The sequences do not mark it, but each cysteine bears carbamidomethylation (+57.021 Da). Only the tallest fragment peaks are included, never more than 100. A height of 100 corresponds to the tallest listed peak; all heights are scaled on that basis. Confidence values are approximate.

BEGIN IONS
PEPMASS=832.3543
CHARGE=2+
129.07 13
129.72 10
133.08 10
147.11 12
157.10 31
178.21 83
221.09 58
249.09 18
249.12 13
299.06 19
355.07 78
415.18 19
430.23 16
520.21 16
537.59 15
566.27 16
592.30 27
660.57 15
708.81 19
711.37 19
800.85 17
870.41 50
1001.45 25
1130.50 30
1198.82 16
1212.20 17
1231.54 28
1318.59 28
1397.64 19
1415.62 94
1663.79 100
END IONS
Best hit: M[Oxidation]TPSTEMMFSDGSVK (prob. 0.99)
Mods: oxidation on M1
Chemical formula: C68H110N16O26S3
Theoretical neutral mass: 1662.6939 Da
Share of listed intensity explained: 44%
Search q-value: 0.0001
Protein match: Eukaryotic translation initiation factor 2D (LOC113502877, A0A7E5WI95)
Location: 486-500
Measured neutral mass: 1662.694 Da
Fragment matches: 1415.62 y13 | 221.09 a2 | 870.41 y8 | 1130.50 y10 | 1231.54 y11 | 1318.59 y12 | 592.30 y6 | 1001.45 y9 | 415.18 int. PSTE | 1397.64 y13-H2O | 249.09 b2 | 147.11 y1

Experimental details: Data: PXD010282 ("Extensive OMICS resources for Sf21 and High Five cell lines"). The study covers Spodoptera frugiperda and Trichoplusia ni. Enzyme used for proteolysis: trypsin. Multiply charged fragments may be listed at their singly charged m/z, since the data were charge-deconvoluted.